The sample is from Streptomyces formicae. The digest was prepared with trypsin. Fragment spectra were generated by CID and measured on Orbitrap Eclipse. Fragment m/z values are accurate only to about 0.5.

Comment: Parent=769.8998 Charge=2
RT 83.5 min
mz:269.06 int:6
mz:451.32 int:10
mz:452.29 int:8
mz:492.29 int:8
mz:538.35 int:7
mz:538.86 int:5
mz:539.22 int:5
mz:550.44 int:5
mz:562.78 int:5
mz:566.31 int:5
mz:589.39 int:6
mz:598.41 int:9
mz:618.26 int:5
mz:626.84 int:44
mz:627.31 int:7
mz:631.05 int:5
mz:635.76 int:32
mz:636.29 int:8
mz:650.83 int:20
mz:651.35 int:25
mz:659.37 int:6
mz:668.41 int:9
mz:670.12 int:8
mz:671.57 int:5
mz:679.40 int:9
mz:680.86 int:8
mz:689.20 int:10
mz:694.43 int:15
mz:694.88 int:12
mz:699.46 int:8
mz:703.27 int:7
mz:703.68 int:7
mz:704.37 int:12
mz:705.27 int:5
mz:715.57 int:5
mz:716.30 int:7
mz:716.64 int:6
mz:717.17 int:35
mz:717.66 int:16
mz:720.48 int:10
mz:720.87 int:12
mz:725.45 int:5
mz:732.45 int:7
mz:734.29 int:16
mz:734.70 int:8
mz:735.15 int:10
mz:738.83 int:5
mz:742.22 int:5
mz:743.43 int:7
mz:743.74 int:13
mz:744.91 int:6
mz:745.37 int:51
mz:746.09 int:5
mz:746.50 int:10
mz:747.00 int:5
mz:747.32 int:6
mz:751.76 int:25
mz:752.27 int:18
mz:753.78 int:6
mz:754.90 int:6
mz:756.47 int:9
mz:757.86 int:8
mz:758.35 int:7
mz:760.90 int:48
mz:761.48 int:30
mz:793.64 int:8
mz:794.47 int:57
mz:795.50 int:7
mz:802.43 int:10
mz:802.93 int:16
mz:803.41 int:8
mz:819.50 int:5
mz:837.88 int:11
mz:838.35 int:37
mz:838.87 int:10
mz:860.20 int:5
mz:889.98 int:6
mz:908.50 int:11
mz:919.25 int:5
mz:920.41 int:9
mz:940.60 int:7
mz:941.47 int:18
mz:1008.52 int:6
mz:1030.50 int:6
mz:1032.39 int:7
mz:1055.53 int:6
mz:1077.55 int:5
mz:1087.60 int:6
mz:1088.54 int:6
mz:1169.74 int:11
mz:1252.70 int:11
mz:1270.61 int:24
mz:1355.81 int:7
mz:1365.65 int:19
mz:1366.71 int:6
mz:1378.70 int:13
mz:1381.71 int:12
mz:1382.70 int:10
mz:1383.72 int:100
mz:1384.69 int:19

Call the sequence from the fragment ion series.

The precursor at m/z 769.8998 with charge 2+ has a neutral mass of 1537.785 Da.

y series read C-terminus first; origin at water plus a proton (19.018):
y2 269.06: +250.04 = maybe H + L/I, or S + Y; order not shown
y(n) 598.41: +329.35 = unidentified residues
y(n) 745.37: +146.96 = F
y(n) 1087.60: +342.23 = maybe R + W; order not shown
Going from the last y ion to the whole peptide (MH+): 451.19 = F with the terminal +304.21

Beginning at a proton (1.007), read the b ions from the N-terminus:
b1 452.29: +451.28 = F with the terminal +304.21
b2 566.31: +114.02 = N
b3 679.40: +113.09 = L/I
b4 794.47: +115.07 = D
b5 941.47: +147.00 = F
b(n) 1055.53: +114.06 = tentatively N, or G + G
b(n) 1169.74: +114.21 = N
b(n) 1270.61: +100.87 = T
b(n) 1383.72: +113.11 = L/I
The whole peptide (MH+ - H2O) lies 137.06 above the last b ion, matching H

These singly charged ions give only part of the sequence: (tmtpro)-FNLDF<gap 114.06>NTLH. Any L could be I.

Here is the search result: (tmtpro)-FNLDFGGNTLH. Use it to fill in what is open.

114.06 Da is GG, whose residues add up to 114.043.
Total: 1537.785 Da calculated, 1537.785 Da from the precursor.

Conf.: secure, 99%
Marked peaks: {"y2": 269.06, "b1": 452.29, "a2": 538.35, "b2": 566.31, "y6": 598.41, "a3": 651.35, "b3": 679.40, "y7": 745.37, "parent-H2O++": 760.90, "b4": 794.47, "b4 iso1": 795.50, "b5": 941.47, "b7": 1055.53, "y10": 1087.60, "b8": 1169.74, "b9-H2O": 1252.70, "b9": 1270.61, "b10-H2O": 1365.65, "b10": 1383.72, "b10 iso1": 1384.69}